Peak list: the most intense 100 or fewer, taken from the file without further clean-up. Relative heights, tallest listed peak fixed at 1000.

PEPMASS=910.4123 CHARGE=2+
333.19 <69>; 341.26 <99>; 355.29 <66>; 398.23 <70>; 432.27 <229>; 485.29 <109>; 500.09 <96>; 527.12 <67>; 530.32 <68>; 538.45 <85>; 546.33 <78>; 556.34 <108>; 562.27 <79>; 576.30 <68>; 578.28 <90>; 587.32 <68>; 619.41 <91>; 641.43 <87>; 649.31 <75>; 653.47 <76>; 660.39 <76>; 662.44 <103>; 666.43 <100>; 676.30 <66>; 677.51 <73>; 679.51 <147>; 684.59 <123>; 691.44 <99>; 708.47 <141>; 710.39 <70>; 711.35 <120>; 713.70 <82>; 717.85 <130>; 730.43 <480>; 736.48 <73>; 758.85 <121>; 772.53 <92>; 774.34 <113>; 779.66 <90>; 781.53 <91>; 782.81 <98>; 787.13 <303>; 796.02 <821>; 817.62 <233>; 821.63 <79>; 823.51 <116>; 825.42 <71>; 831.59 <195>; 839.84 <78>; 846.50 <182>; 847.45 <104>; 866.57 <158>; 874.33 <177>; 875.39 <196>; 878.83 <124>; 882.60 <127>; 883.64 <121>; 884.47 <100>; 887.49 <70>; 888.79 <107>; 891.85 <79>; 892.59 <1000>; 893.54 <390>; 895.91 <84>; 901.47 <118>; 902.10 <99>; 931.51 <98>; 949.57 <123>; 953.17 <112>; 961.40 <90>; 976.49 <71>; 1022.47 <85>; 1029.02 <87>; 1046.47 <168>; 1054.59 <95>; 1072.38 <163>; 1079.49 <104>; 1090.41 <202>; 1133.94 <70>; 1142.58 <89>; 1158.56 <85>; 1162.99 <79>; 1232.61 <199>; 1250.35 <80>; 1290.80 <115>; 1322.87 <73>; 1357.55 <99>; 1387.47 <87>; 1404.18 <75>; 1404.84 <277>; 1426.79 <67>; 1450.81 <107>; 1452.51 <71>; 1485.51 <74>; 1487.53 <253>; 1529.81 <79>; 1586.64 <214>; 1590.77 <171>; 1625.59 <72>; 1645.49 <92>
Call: [Carbamidomethyl]-ATWGDGEDNSPSNVVSK (confidence 85%); else something unlisted (confidence 15%)
Modifications: carbamidomethylation on the N-terminus; Formula: C75H114N22O31; Calculated mass: 1818.8020 Da; Bonds covered: 10 of 16; Observed mass: 1818.810 Da; Residues whose order the peaks leave open: W3-D5, G6-E7, N9-S10, P11-S12, S16-K17
Fragment assignments:
ion	m/z
y15^2	796.02
y7	730.43
y15-18^2	787.13
b14	1487.53
y4	432.27
b15	1586.64
b10	1090.41
y12	1232.61
y16^2	846.50
y15	1590.77
y10	1046.47
b10-18	1072.38
prec-18^2	901.47
b7	774.34
y9	931.51
y11-17	1158.56
y5	546.33
b3-18	398.23
y3	333.19

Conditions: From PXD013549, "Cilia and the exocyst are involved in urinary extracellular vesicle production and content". The sample derives from Canis lupus familiaris. Recorded for this sample: strain: MDCK; material: extracellular vesicles from conditioned medium; medium: MEM with 5% exosome-depleted FBS; extract: ultracentrifugation pellet, tryptic digest. The sample was digested using trypsin. The instrument was LTQ Orbitrap Elite. Fragment masses are of low resolution, good to about 0.5 m/z.